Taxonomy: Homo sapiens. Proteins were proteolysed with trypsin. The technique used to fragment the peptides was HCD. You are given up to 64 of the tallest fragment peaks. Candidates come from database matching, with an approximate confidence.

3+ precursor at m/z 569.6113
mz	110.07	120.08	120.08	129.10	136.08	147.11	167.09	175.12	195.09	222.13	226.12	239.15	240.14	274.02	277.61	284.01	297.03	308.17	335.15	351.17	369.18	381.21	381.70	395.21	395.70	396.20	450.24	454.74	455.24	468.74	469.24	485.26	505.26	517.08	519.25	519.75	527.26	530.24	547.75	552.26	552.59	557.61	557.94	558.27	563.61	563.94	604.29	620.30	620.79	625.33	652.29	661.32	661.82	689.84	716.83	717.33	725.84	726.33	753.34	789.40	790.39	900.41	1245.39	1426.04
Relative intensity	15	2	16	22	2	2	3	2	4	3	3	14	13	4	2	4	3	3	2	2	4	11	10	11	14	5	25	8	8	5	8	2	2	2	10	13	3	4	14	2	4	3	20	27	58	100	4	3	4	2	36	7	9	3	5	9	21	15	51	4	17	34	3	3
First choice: QKQ(+0.98)NLGHFTSDTSSR 95%
PTMs: deamidation on Q3; Monoisotopic mass: 1705.8020 Da; Precursor error: +5.9 ppm; Matched intensity: 73%; Protein match: Tomoregulin-1 (TMEFF1, Q8IYR6); Neutral mass: 1705.812 Da; Residues whose order the peaks leave open: Q1-K2, S10-D11, T12-S14
Labelled peaks: 110.07 [immonium H]; 120.08 [immonium F]; 167.09 [int(GH-CO)]; 175.12 [y1]; 195.09 [int(GH)]; 239.15 [b2-H2O]; 240.14 [b2-NH3]; 308.17 [int(LGH)]; 369.18 [b3-NH3]; 395.21 [b7-H2O²⁺]; 395.70 [b7-NH3²⁺]; 450.24 [y4]; 455.24 [int(LGHF)]; 468.74 [b8-H2O²⁺]; 469.24 [b8-NH3²⁺]; 519.25 [y9²⁺]; 547.75 [y10²⁺]; 563.61 [p-H2O³⁺]; 563.94 [p-NH3³⁺]; 604.29 [y11²⁺]; 620.30 [b11-H2O²⁺]; 620.79 [b11-NH3²⁺]; 652.29 [y6]; 661.32 [y12²⁺]; 661.82 [y12²⁺+i]; 716.83 [y13-H2O²⁺]; 717.33 [y13-NH3²⁺]; 725.84 [y13²⁺]; 753.34 [y7]; 789.40 [b7-H2O]; 790.39 [b7-NH3]; 900.41 [y8]